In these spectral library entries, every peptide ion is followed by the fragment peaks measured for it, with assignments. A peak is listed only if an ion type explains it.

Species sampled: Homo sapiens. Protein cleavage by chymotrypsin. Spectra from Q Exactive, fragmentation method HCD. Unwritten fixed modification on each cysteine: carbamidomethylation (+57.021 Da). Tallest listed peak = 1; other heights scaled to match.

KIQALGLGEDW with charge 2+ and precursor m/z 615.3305
m=159.091 h=0.66 W immonium
m=205.097 h=1.00 y1
m=313.187 h=0.16 int IQA
m=320.124 h=0.90 y2
m=526.370 h=0.14 a5
m=554.366 h=0.32 b5
m=611.388 h=0.15 b6
m=724.475 h=0.32 b7
m=910.535 h=0.21 b9
m=1025.563 h=0.56 b10
Probability correct: 99%

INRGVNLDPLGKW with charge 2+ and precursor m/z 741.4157
m=183.149 h=0.06 int PL-CO
m=186.124 h=0.47 int GK
m=211.144 h=0.08 int PL
m=268.165 h=0.05 int PLG
m=333.191 h=0.13 y2
m=384.236 h=0.03 b3
m=390.213 h=0.15 y3
m=396.260 h=0.19 int PLGK
m=441.744 h=0.05 b8++
m=490.271 h=0.04 b9++
m=600.350 h=0.37 y5
m=654.368 h=0.05 b6
m=732.407 h=0.04 prec-H2O++
m=732.904 h=0.05 prec-NH3++
m=739.460 h=0.04 a7
m=767.452 h=0.06 b7
m=882.478 h=1.00 b8
m=1064.621 h=0.11 a10
m=1092.616 h=0.28 b10
m=1149.637 h=0.27 b11
Probability correct: 99%

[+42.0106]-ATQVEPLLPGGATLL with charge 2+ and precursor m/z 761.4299
m=187.144 h=0.09 int TL-CO
m=197.092 h=0.20 b2-H2O
m=211.144 h=0.08 int PL
m=212.103 h=0.36 int PGG
m=215.103 h=0.21 b2
m=215.138 h=0.11 int TL
m=230.113 h=0.56 int TQ
m=245.186 h=0.22 y2
m=283.140 h=0.36 int PGGA
m=324.228 h=0.08 int PLL
m=325.150 h=0.79 b3-H2O
m=329.182 h=0.08 int TQV
m=343.161 h=1.00 b3
m=357.175 h=0.08 int QVE
m=384.187 h=0.23 int PGGAT
m=414.234 h=0.08 a4
m=442.229 h=0.87 b4
m=458.225 h=0.14 int TQVE
m=497.272 h=0.21 int PGGATL
m=553.261 h=0.09 b5-H2O
m=571.272 h=0.30 b5
m=610.355 h=0.20 y7-H2O
m=628.365 h=0.90 y7
m=741.450 h=0.08 y8
m=951.586 h=0.15 y10
Probability correct: 99%